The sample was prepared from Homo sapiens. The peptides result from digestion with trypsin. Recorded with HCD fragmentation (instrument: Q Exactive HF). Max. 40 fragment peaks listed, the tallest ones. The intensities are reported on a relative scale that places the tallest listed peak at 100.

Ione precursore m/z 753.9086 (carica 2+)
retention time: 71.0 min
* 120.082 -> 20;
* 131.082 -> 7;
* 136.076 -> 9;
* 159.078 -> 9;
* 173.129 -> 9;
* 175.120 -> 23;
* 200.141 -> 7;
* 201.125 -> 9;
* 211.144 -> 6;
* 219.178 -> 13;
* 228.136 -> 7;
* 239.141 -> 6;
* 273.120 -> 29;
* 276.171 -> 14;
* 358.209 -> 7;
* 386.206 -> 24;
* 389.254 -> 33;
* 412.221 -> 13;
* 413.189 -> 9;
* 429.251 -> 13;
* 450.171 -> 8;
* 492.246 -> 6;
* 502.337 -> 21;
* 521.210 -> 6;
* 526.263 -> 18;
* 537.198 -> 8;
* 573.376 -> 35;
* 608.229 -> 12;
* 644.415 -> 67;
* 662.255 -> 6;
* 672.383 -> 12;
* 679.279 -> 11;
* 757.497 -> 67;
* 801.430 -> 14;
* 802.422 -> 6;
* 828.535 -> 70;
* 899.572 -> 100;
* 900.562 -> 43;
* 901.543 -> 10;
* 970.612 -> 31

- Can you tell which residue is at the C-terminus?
  Arginine, symbol R.

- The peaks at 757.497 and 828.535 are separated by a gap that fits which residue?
  Difference 71.038, in line with alanine (A) (residue mass 71.037).

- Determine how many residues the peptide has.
  Length: 15 residues.

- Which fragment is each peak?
  131.082 [a2]; 159.078 [b2]; 175.120 [y1]; 200.141 [internal-NL-28]; 228.136 [internal-NL]; 273.120 [b3]; 276.171 [y2]; 358.209 [a4]; 386.206 [b4]; 389.254 [y3]; 450.171 [internal-ANLC[+47.9847]]; 502.337 [y4]; 537.198 [b5]; 573.376 [y5]; 644.415 [y6]; 662.255 [b7-17]; 679.279 [b7]; 757.497 [y7]; 828.535 [y8]; 899.572 [y9]; 970.612 [y10]

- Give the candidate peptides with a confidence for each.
  SANLC[+47.9847]AAALAAILTR (0.90)